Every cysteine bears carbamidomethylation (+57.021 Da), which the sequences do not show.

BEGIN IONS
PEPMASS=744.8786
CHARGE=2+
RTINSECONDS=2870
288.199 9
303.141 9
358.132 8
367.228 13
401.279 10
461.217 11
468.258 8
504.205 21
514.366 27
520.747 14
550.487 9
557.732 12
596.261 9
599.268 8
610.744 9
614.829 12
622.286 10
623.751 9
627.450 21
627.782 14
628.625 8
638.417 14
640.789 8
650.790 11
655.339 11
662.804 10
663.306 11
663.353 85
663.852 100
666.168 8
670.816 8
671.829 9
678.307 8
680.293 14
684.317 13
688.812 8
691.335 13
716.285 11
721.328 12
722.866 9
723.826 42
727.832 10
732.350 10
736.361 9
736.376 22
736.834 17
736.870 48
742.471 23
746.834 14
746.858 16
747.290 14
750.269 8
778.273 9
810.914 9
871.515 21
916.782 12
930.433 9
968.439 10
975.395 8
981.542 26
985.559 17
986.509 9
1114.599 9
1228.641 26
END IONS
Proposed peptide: YPNENEDILLLR, probability 0.99
Chemical formula: C66H105N17O22; Monoisotopic mass: 1487.7620 Da; Matched intensity: 43%; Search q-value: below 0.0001; Observed mass: 1487.743 Da
Fragment annotation:
288.199 → y2
358.132 → b3-NH3
401.279 → y3
504.205 → b4
514.366 → y4
614.829 → y10++
627.450 → y5
663.353 → y11++
663.852 → y11++ isotope
736.376 → precursor-NH3++
742.471 → y6
747.290 → b6
871.515 → y7
975.395 → b8
985.559 → y8
1114.599 → y9
1228.641 → y10

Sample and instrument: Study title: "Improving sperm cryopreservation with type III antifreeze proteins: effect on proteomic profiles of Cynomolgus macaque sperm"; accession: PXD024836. Sample conditions: organism: Macaca fascicularis; material: sperm. The peptides result from digestion with trypsin. The mass spectrometer was timsTOF Pro.